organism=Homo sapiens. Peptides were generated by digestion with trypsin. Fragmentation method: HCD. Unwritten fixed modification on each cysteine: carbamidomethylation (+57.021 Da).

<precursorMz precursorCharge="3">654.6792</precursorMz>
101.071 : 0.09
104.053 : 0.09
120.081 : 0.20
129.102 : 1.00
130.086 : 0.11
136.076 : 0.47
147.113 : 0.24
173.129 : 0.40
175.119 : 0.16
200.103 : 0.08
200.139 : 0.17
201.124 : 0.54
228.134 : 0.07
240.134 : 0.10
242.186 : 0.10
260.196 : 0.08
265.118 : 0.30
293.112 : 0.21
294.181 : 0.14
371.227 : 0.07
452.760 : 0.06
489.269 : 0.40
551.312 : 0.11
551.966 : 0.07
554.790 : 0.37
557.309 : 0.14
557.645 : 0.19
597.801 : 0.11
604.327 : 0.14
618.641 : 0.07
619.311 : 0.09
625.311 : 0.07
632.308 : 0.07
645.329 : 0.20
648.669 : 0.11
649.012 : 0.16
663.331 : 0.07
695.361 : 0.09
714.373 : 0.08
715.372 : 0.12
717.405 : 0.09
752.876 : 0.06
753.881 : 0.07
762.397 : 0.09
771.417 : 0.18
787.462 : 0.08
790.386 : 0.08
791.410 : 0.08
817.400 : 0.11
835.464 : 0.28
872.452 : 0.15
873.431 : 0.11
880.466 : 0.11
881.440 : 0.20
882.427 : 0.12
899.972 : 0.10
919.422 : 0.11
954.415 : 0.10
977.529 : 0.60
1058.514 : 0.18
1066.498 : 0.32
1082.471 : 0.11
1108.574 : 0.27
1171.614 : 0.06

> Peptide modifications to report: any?
The answer is no.

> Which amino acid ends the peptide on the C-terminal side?
Lysine, K.

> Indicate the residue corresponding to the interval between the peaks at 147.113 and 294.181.
With a residue mass of 147.068, phenylalanine (F) matches the gap of 147.068.

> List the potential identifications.
- YEKLEKIGEGTYGTVFK	99%

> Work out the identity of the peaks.
120.08 -> imm. F | 129.10 -> y1-H2O | 130.09 -> y1-NH3 | 136.08 -> imm. Y | 147.11 -> y1 | 265.12 -> a2 | 293.11 -> b2 | 294.18 -> y2 | 371.23 -> EKL internal | 452.76 -> b7++ | 551.31 -> y5 | 557.31 -> y15+++ | 557.65 -> y15+++ iso1 | 645.33 -> b5-H2O | 648.67 -> precursor-H2O+++ | 649.01 -> precursor-NH3+++ | 663.33 -> b5 | 714.37 -> y6 | 762.40 -> y14-H2O++ | 771.42 -> y14++ | 835.46 -> y15++ | 872.45 -> y8 | 899.97 -> y16++ | 1058.51 -> y10 | 1171.61 -> y11